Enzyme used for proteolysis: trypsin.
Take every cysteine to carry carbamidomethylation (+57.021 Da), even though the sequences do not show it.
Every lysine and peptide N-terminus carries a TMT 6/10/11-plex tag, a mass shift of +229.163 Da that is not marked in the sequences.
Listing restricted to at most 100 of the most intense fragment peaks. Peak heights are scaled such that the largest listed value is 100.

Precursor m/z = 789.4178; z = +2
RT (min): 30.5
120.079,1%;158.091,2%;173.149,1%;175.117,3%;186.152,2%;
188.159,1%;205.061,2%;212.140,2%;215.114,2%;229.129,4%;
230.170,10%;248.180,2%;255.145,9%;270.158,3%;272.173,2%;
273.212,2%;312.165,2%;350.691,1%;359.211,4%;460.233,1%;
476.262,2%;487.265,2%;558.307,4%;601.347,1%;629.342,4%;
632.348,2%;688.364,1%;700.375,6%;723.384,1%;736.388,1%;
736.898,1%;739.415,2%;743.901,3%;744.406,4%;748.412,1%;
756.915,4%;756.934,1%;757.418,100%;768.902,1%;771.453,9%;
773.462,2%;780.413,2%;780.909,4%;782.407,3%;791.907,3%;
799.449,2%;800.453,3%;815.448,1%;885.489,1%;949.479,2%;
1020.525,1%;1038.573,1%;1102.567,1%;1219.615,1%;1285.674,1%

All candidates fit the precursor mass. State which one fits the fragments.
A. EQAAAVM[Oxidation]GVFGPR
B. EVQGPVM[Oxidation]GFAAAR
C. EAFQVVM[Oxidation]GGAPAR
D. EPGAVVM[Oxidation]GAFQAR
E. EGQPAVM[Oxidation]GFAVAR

A, peptide EQAAAVM[Oxidation]GVFGPR. Matching the b and y ions to the spectrum gives 14 for A, 3 for B, 3 for C, 3 for D and 3 for E.

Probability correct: 99%
Peaks accounted for:
* 120.08 = imm(F)
* 158.09 = y1-NH3
* 175.12 = y1
* 230.17 = whole tag
* 255.15 = y2-NH3
* 272.17 = y2
* 312.17 = y3-NH3
* 359.21 = b1
* 476.26 = y4
* 487.27 = b2
* 558.31 = b3
* 601.35 = a4
* 629.34 = b4
* 632.35 = y6
* 700.38 = b5
* 757.42 = prec-CH4SO^2+
* 771.45 = a6
* 780.41 = prec-H2O^2+
* 780.91 = prec-NH3^2+
* 782.41 = b6-NH3
* 799.45 = b6
* 885.49 = y9-CH4SO
* 949.48 = y9
* 1020.53 = y10
* 1038.57 = b9-CH4SO
* 1102.57 = b9
* 1219.62 = y12